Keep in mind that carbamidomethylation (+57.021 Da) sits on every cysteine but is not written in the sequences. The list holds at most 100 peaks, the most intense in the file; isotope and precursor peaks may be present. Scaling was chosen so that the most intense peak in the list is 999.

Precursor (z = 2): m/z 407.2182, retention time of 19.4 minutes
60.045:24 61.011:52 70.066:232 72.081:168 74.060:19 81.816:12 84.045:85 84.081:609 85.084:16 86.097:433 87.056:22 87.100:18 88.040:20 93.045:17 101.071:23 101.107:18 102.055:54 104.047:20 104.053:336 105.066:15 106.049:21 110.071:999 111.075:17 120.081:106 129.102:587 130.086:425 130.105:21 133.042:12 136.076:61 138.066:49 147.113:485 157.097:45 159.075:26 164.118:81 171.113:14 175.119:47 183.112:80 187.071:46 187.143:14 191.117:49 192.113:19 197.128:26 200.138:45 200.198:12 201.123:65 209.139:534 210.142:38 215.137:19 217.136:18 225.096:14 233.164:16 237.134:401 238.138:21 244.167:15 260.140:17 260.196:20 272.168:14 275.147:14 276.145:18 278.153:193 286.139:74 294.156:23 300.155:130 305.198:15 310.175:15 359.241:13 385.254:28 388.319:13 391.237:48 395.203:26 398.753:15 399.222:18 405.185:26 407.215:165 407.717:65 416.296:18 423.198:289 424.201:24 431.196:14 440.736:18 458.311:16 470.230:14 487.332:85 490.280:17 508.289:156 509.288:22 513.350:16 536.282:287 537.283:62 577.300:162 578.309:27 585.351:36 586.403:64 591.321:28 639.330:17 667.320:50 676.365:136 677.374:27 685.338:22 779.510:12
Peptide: HVGELMK
Est. probability: 0.99
PTMs: none | Monoisotopic mass: 812.4215 Da | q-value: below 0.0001 | Source protein: Eukaryotic translation initiation factor 2 subunit 1 (MEDL_47404, A0A8S3TTB9) | Position in protein: 94-100 | Protein's organism: Mytilus edulis | Observed mass: 812.422 Da | Stretches of unproven order: none
Ion assignments: 72.081 -> imm(V), 84.045 -> imm(E-H2O), 84.081 -> imm(K-NH3), 85.084 -> imm(K-NH3) isotope, 86.097 -> imm(L/I), 87.100 -> imm(L/I) isotope, 101.107 -> imm(K), 102.055 -> imm(E), 104.053 -> imm(M), 110.071 -> imm(H), 111.075 -> imm(H) isotope, 129.102 -> y1-H2O+, 130.086 -> y1-NH3+, 130.105 -> y1-H2O+ isotope, 147.113 -> y1+, 157.097 -> int. VG, 159.075 -> int. GE-CO, 187.071 -> int. GE, 209.139 -> a2+, 210.142 -> a2+ isotope, 237.134 -> b2+, 238.138 -> b2+ isotope, 260.140 -> y2-H2O+, 276.145 -> b3-H2O+, 278.153 -> y2+, 286.139 -> int. VGE, 294.156 -> b3+, 300.155 -> int. GEL, 391.237 -> y3+, 395.203 -> a4+, 399.222 -> int. VGEL, 405.185 -> b4-H2O+, 407.215 -> parent++, 407.717 -> parent++ isotope, 423.198 -> b4+, 424.201 -> b4+ isotope, 431.196 -> int. GELM, 508.289 -> a5+, 509.288 -> a5+ isotope, 536.282 -> b5+, 537.283 -> b5+ isotope, 577.300 -> y5+, 578.309 -> y5+ isotope, 639.330 -> a6+, 667.320 -> b6+, 676.365 -> y6+, 677.374 -> y6+ isotope

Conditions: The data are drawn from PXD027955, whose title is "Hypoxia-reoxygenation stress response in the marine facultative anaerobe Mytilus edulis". The sample under study is from Mytilus edulis. Sample conditions: material: digestive gland mitochondria; extract: phosphoprotein enrichment; treatment: hypoxia-reoxygenation (10 min anoxia, 15 min reoxygenation). Proteins were digested with trypsin. Analysis was carried out on Q Exactive.